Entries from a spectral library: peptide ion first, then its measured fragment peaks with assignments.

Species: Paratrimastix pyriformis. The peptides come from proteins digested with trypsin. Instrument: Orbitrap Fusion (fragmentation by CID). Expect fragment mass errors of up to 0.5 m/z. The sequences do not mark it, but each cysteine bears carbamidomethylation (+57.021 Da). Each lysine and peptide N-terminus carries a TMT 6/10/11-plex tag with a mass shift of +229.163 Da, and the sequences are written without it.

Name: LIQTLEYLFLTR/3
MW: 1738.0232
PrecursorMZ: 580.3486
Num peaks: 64
175.10 7 y1
213.90 11
230.14 10
237.30 9
248.09 6
276.25 42 y2
277.31 9
318.32 13
343.14 12 b1
344.22 11
371.30 18
381.67 13
389.22 29 y3
390.83 21
399.63 9
402.04 8
407.02 42 y6++
434.39 6
437.55 13
463.95 26
491.78 36
500.53 10
507.35 9
509.30 7
517.40 5
519.98 13
520.69 15
527.33 35
532.15 8
536.20 100 y4
537.53 12
539.87 6
542.67 7
545.82 61 b7++
547.12 5
557.39 10
558.97 11
559.90 10
562.30 55
563.44 18
568.37 35
570.92 15
602.35 74 b8++
614.40 6
627.35 12
649.30 40 y5
654.22 9
663.41 11
667.55 30
674.17 7
675.85 78 b9++
685.99 9
732.16 19
732.83 31 b10++
748.02 6
782.62 17
783.41 10
786.82 11
798.28 7 b5
900.59 8
927.40 46 b6
928.70 12
941.24 6 y7
941.86 9
Reliability: near certain

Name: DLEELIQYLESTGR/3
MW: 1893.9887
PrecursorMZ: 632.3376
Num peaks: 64
232.15 15 y2
233.28 3
242.19 3
249.11 3
333.22 16 y3
334.13 3
384.25 8
405.19 3
406.23 4
413.33 11 y7++
415.42 24 b5++
420.22 34 y4
421.25 8 y4 isotope
463.05 2
468.45 11 y8-H2O++
471.94 67 b6++
472.93 3
477.43 12 y8++
531.19 5 y5-H2O
534.25 12 y9++
535.89 23 b7++
549.19 49 y5
550.19 14 y5 isotope
569.69 2
587.45 2 b3
590.57 3 y10++
603.03 13
604.01 3
611.85 4
614.35 3
617.24 52 b8++
617.96 59
620.64 100
644.24 2 y6-H2O
660.34 3
662.24 31 y6
663.29 15 y6 isotope
665.68 3
674.16 68 b9++
716.38 17 b4
717.49 4 b4 isotope
738.71 56 b10++
772.85 4 b11-H2O++
782.21 23 b11++
801.61 3
808.26 3
814.77 5
823.78 43
825.40 28 y7
826.40 18 y7 isotope
827.60 3
829.42 37 b5
830.45 16 b5 isotope
831.47 3
832.74 11 b12++
852.39 10 b13-H2O++ or b13-NH3++
861.07 3 b13++
942.47 19 b6
943.56 11 b6 isotope
953.44 24 y8
954.44 11 y8 isotope
1070.61 14 b7
1071.83 16
1234.61 4
Reliability: near certain